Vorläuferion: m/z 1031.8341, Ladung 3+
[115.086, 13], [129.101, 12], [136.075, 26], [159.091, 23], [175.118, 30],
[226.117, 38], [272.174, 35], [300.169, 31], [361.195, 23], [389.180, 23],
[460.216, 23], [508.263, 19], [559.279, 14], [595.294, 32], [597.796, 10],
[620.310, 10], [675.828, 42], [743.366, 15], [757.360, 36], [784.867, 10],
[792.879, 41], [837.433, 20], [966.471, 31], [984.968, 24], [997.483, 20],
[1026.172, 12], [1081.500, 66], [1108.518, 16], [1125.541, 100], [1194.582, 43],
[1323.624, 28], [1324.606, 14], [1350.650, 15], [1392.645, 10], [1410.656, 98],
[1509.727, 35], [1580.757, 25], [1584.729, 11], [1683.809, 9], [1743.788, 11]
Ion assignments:
- b9, 1125.541
- y10, 1410.656
- y7, 1081.500
- y8, 1194.582
- b11(2+), 675.828
- b13(2+), 792.879
- QP internal, 226.117
- b12(2+), 757.360
- y11, 1509.727
- a2, 272.174
- y4, 595.294
- y6, 966.471
- b2, 300.169
- y1, 175.118
- y9, 1323.624
- imm Y, 136.075
- y12, 1580.757
- y15(2+), 984.968
- y2, 361.195
- PQY internal, 389.180
- PQYA internal, 460.216
- imm W, 159.091
- y5, 837.433
- b8, 997.483
- y3, 508.263
- b9-17, 1108.518
- b11, 1350.650
- y10-18, 1392.645
- y8(2+), 597.796
- b14, 1683.809
Assignment: WLIENHGFQPQYAVSELDEK(+114.04)SFWR - confident
Modified residues: a diglycine remnant of ubiquitin on K20 | Theoretical neutral mass: 3092.4781 Da | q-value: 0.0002 | Species: Arabidopsis thaliana | Precursor neutral mass: 3092.480 Da | Residues the ladder does not order: W1-L2, I3-F8, P10-Q11

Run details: Species: Arabidopsis thaliana. Urea lysis, filter-aided trypsin digestion, K-ε-GG immunoaffinity enrichment of ubiquitinated peptides, label-free; EASY-nLC 1200 C18 115 min gradient, Q Exactive Plus, data-dependent TOP15. Digestion of the proteins employed trypsin. The mass spectrometer used was Q Exactive Plus, with HCD as the fragmentation method.